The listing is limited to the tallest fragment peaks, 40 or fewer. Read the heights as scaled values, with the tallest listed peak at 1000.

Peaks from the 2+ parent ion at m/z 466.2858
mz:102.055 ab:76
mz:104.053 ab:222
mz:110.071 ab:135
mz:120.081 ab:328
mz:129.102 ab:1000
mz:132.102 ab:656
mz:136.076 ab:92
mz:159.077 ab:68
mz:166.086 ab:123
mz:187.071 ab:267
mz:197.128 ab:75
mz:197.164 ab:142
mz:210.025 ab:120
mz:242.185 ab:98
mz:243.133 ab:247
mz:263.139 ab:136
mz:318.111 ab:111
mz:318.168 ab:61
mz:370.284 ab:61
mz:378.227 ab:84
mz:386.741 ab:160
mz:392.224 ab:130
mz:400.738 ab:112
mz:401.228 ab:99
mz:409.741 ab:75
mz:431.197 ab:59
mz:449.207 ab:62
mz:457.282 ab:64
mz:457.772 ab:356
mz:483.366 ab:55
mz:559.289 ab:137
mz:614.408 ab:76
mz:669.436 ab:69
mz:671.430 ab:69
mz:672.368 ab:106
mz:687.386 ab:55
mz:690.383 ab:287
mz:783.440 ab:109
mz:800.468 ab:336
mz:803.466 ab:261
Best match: KIKIMGEL
Chance of being right: 0.99
PTMs: none
Molecular formula: C42H78N10O11S
Monoisotopic mass: 930.5572 Da
Precursor error: -0.2 ppm
Bond coverage: 7 of 7
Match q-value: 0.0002
From protein: Septin-8 (SEPTIN8, Q92599)
Protein positions: 200-207
Protein's organism: Homo sapiens
Stretches of unproven order: none
Peak annotations: 102.055 E immonium, 104.053 M immonium, 132.102 y1, 159.077 GE-CO internal, 187.071 GE internal, 242.185 b2, 243.133 y2-H2O, 318.111 MGE internal, 318.168 y3, 370.284 b3, 392.224 b7-NH3^2+, 400.738 b7^2+, 431.197 y4-H2O, 449.207 y4, 457.282 precursor-H2O^2+, 457.772 precursor-NH3^2+, 483.366 b4, 614.408 b5, 671.430 b6, 672.368 y6-H2O, 690.383 y6, 783.440 b7-NH3, 800.468 b7, 803.466 y7

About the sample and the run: Material from Homo sapiens was analysed. Experimental condition: material: prefrontal cortex, sarkosyl-insoluble filament extract; clinical group: FTLD-TDP type C; extract: sarkosyl-insoluble, chymotrypsin digest; fraction: 4. Protein digestion was performed with chymotrypsin. Fragmentation: HCD; instrument: Q Exactive Plus.